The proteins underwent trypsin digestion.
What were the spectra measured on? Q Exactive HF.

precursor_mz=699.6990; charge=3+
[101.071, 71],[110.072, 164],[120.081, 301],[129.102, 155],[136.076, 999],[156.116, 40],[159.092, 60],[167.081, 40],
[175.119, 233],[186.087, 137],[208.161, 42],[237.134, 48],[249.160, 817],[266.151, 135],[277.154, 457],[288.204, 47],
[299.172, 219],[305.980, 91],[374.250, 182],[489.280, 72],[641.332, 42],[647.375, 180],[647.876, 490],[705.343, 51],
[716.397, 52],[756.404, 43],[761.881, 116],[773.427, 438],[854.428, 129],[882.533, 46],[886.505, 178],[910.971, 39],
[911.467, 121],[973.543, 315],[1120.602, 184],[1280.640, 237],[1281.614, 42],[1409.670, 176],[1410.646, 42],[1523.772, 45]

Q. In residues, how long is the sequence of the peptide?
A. 18 residues.

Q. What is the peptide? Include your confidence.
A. IYLGQLEC(cam)FSLGNLDAKR [0.99]

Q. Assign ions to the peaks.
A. 101.071 -> immonium Q | 120.081 -> immonium F | 136.076 -> immonium Y | 175.119 -> y1 | 186.087 -> int GQ | 249.160 -> a2 | 277.154 -> b2 | 299.172 -> int LGQ | 374.250 -> y3 | 489.280 -> y4 | 705.343 -> y12²⁺ | 716.397 -> y6 | 756.404 -> y7-NH3 | 761.881 -> y13²⁺ | 773.427 -> y7 | 854.428 -> y15²⁺ | 886.505 -> y8 | 910.971 -> y16²⁺ | 973.543 -> y9 | 1120.602 -> y10 | 1280.640 -> y11 | 1409.670 -> y12